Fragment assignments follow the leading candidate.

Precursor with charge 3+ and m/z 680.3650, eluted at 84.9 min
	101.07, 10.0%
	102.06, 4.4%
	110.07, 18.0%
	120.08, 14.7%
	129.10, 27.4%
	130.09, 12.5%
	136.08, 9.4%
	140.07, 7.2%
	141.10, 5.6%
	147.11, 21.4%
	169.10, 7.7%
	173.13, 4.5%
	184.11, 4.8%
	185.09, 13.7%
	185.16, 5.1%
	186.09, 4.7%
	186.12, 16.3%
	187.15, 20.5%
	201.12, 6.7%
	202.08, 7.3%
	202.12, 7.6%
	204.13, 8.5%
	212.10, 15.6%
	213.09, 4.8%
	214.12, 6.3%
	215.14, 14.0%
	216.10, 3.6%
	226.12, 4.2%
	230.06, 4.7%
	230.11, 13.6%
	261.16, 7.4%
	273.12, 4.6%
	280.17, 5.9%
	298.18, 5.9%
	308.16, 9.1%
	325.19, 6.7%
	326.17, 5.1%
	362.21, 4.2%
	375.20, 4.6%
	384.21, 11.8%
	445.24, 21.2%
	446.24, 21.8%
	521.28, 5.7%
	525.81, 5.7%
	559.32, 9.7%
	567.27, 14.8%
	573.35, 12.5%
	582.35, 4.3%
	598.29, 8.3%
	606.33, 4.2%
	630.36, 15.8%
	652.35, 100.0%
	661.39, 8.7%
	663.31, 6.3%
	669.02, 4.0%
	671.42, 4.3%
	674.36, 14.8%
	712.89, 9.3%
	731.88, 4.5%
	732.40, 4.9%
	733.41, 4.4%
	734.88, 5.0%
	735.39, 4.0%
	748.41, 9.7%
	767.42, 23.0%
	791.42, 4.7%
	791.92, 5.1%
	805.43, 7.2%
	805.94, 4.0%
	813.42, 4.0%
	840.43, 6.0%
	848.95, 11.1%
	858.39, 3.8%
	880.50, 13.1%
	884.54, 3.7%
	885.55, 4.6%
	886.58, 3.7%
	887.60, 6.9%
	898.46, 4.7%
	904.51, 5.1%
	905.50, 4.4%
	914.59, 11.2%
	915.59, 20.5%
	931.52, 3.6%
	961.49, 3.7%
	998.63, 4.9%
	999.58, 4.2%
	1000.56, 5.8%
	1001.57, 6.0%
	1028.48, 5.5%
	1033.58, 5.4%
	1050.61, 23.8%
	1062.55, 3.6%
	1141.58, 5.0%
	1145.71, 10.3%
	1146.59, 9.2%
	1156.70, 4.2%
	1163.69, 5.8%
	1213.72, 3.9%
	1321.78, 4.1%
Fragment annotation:
101.07 → a1
110.07 → imm. H
129.10 → y1-H2O
130.09 → y1-NH3
147.11 → y1
173.13 → internal-IS-CO
186.09 → internal-NA
187.15 → internal-TI-CO
201.12 → internal-IS
202.08 → internal-SN
202.12 → a2
212.10 → b2-H2O
213.09 → b2-NH3
215.14 → internal-TI
230.11 → b2
261.16 → y2
273.12 → internal-SNA
280.17 → y5^2
325.19 → b3-H2O
326.17 → b3-NH3
375.20 → y3
384.21 → y7^2
446.24 → y4
525.81 → y10^2
559.32 → y5
582.35 → y11^2
598.29 → b6-NH3
630.36 → y6
661.39 → y13^2
674.36 → prec-H2O^3
712.89 → y14^2
731.88 → b15-H2O^2
748.41 → y15^2
767.42 → y7
805.43 → y16^2
840.43 → y17-NH3^2
848.95 → y17^2
858.39 → b9-H2O
880.50 → y8
905.50 → y18^2
1028.48 → b11-H2O
1033.58 → y10-NH3
1050.61 → y10
1141.58 → b12-H2O
1163.69 → y11
1321.78 → y13
First choice: QTISNACGTIGLIHAIANNK (high)
Theoretical neutral mass: 2038.0630 Da
Bonds covered: 16 of 19
Source protein: Ubiquitin carboxyl-terminal hydrolase isozyme L3 (Uchl3, Q9JKB1)
Organism: Mus musculus
Residues whose order the peaks leave open: Q1-T2, G8-T9, G11-L12

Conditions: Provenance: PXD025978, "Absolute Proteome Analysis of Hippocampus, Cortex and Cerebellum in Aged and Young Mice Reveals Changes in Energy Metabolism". Taxonomy: Mus musculus. Sample conditions: strain: C57BL/10J; extract: SDS lysate, MED FASP LysC and trypsin digest. Digestion enzyme: trypsin. Run on Q Exactive HF, fragmented with HCD.